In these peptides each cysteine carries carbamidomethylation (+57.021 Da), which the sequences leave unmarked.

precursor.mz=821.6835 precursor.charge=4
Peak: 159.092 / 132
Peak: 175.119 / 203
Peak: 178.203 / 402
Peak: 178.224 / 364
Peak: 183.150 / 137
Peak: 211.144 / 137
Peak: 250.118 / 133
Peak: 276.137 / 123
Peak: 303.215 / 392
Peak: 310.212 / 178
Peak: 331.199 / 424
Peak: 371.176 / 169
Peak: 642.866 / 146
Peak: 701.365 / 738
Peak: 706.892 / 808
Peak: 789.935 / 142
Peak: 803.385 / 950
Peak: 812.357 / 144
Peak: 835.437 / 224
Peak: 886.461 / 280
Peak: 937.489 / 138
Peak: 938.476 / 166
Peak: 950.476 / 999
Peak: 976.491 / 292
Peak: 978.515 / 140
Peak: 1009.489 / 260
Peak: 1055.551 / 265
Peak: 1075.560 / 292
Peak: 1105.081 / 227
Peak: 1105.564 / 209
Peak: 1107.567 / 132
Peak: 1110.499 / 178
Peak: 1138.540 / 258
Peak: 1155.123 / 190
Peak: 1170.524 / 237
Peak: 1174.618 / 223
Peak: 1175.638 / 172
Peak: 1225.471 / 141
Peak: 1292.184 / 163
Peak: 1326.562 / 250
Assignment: VRSVLRPSQFGGQPCTEPLVVFQPCIPSK
Conf.: fairly high, 90%
Lower-ranked matches: none in contention
PTMs: only the fixed ones
Precursor error: +1.3 ppm
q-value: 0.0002
Neutral mass: 3282.705 Da
Order taken from the database: V1-G12, P14-C15, T16-E17, P18-L19, F22-Q23, P24-I26, P27-K29
Identified fragments:
- 183.150: internal-PL-CO
- 211.144: internal-PL
- 310.212: internal-PLV
- 331.199: y3
- 371.176: internal-PCI
- 642.866: b12++
- 701.365: y6
- 706.892: b13++
- 835.437: b15++
- 950.476: b17++
- 976.491: y8
- 1055.551: b19++
- 1075.560: y9
- 1105.081: b20++
- 1174.618: y10
- 1292.184: b23++

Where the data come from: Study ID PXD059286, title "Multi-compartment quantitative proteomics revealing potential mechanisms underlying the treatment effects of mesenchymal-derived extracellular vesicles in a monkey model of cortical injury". Source organism: Macaca mulatta. Recorded for this sample: material: depleted plasma; health: cortical injury of primary motor cortex; time: 14 days after injury (before second infusion). Peptides were produced with trypsin as the protease. Instrument = Orbitrap Fusion Lumos; fragmentation = HCD.